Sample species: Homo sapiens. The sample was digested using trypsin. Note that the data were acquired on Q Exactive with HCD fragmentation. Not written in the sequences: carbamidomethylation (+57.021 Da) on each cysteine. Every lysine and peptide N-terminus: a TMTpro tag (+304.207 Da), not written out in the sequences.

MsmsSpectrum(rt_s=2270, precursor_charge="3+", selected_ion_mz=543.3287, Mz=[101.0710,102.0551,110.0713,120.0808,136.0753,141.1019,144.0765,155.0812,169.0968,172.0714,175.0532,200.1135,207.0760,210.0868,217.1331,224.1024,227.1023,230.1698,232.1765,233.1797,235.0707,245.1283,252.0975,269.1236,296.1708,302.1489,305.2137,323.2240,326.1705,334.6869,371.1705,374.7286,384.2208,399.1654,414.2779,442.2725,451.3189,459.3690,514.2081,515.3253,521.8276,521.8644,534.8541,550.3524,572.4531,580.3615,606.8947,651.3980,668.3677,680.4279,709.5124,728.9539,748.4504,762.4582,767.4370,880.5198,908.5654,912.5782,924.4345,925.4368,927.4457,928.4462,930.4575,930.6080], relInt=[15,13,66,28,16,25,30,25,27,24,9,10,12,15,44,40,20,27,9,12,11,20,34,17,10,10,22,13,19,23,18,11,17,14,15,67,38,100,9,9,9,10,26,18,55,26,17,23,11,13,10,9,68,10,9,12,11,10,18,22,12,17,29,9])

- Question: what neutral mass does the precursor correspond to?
  Neutral mass = 3 × (m/z − 1.00728) = 1626.964 Da.

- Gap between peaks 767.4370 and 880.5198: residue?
  Peak-to-peak difference 113.0828; matches leucine or isoleucine (L/I), residue mass 113.0841.

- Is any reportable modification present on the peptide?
  No, none.

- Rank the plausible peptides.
  HPEVLPAEK
How sure: confident, 99%
Could also be: none found

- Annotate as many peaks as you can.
  y1: 451.3189
y2: 580.3615
y3: 651.3980
y4: 748.4504
y4^2+: 374.7286
b1: 442.2725
b3: 668.3677
b3^2+: 334.6869
b4: 767.4370
b4^2+: 384.2208
b5: 880.5198
a1: 414.2779
internal PEV: 326.1705
imm. E: 102.0551
imm. H: 110.0713
cleaved tag: 305.2137

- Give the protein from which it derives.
  RalBP1-associated Eps domain-containing protein 1 (REPS1, Q96D71), residues 652 to 660.

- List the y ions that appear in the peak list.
  y1, y2, y3 and y4.

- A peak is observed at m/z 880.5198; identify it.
  At m/z 880.5198 the ion is b5, which denotes the first 5 residues (HPEVL), charge 1+.

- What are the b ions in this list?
  b1, b3, b4 and b5.